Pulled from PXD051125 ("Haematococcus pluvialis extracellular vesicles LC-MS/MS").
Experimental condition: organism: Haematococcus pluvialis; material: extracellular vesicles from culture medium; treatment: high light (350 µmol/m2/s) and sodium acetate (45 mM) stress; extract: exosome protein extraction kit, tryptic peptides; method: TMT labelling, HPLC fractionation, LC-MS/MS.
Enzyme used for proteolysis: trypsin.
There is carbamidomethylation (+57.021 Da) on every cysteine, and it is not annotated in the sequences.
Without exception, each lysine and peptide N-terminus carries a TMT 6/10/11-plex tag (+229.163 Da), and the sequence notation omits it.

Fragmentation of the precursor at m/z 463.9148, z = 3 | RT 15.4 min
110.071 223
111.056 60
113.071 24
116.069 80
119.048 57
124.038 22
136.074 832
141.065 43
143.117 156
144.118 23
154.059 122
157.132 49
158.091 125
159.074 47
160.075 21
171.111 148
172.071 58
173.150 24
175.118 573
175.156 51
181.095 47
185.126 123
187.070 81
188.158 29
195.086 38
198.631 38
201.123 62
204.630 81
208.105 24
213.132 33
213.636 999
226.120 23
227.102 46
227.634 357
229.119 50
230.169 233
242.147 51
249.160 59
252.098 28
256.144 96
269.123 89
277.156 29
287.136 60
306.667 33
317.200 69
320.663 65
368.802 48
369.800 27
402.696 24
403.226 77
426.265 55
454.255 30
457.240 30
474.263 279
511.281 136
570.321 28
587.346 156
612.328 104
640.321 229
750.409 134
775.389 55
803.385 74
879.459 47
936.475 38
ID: SHGEYIAVER
Est. probability: 0.99
Mods: only the fixed ones
Theoretical neutral mass: 1388.7251 Da
Explained intensity: 67%
Bond coverage: 8 of 9
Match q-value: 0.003
From protein: AMP-binding domain-containing protein (HaLaN_10898, A0A699Z7F5)
Precursor neutral mass: 1388.723 Da
Specificity: one end was not made by the enzyme
Residues whose order the peaks leave open: V8-E9
Peak identities: 110.071 imm(H), 136.074 imm(Y), 143.117 AV-CO internal, 157.132 IA-CO internal, 158.091 y1-NH3, 159.074 GE-CO internal, 171.111 AV internal, 175.118 y1, 185.126 IA internal, 187.070 GE internal, 195.086 HG internal, 227.634 b2^2, 229.119 y4-NH3^2, 230.169 whole tag, 256.144 b3^2, 287.136 y2-NH3, 317.200 b1, 320.663 b4^2, 403.226 y3, 426.265 a2, 454.255 b2, 457.240 y4-NH3, 474.263 y4, 511.281 b3, 570.321 y5-NH3, 587.346 y5, 612.328 a4, 640.321 b4, 750.409 y6, 775.389 a5, 803.385 b5, 879.459 y7, 936.475 y8